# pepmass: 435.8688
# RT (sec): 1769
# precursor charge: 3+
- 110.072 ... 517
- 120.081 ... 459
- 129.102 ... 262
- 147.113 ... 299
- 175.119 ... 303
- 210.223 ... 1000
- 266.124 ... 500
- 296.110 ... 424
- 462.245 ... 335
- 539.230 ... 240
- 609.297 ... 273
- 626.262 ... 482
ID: HQLTEASGSVC(+45.99)K (high, 99%)
Formula: C52H88N16O19S2
Error: -0.6 ppm
Protein: Vitellogenin-2 (vit-2, P05690)
Location: 1300-1311
Order not shown by the fragments: H1-Q2, L3-E5, G8-V10
Annotation:
Imm-H 110.072
b2 266.124
y6 626.262
y2 296.110
b4-H2O 462.245
y1 147.113
b5 609.297
y1-H2O 129.102
y5 539.230

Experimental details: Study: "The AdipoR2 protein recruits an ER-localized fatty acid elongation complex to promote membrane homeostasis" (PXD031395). The study's record names Caenorhabditis elegans and Homo sapiens. Sample conditions: material: whole worms; genotype: HA::PAQR-2 (endogenous tag); extract: anti-HA immunoprecipitate; method: Q Exactive HF, HCD. The peptides come from proteins digested with trypsin. Spectra were acquired by HCD fragmentation.